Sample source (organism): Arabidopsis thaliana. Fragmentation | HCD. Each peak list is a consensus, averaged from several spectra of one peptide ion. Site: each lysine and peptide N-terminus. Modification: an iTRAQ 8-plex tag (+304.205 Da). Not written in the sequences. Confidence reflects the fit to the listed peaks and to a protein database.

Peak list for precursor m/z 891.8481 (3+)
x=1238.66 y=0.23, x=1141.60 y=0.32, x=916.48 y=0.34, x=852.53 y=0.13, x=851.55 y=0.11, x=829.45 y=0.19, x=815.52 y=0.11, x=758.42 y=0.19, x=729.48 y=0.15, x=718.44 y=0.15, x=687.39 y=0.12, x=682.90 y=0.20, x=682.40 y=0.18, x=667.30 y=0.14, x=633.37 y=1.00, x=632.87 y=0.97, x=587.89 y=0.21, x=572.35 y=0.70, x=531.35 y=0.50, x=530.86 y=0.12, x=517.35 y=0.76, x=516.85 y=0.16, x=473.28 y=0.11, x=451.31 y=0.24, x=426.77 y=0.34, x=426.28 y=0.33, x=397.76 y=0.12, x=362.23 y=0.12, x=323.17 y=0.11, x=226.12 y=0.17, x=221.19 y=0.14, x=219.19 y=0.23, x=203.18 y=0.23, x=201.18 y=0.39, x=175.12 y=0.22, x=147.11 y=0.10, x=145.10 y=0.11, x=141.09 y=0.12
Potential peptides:
1. GKGPIIFNPPQSAADVAQVR: confident, 99%
Intensity explained: 47%; Bonds covered: 15 of 19; Protein: Uroporphyrinogen decarboxylase 2, chloroplastic (HEME2, O22886); Location: 141-160; Taxon: Arabidopsis thaliana
Ion assignments: 175.12: y1 | 226.12: int. PQ | 323.17: int. PPQ | 362.23: b1 | 397.76: b2++ | 426.28: b3++ | 426.77: b3++ 13C | 473.28: y4 | 531.35: b5++ | 572.35: y5 | 587.89: b6++ | 687.39: y6 | 718.44: b8++ | 758.42: y7 | 815.52: b10++ | 829.45: y8 | 851.55: b3 | 916.48: y9 | 1141.60: y11 | 1238.66: y12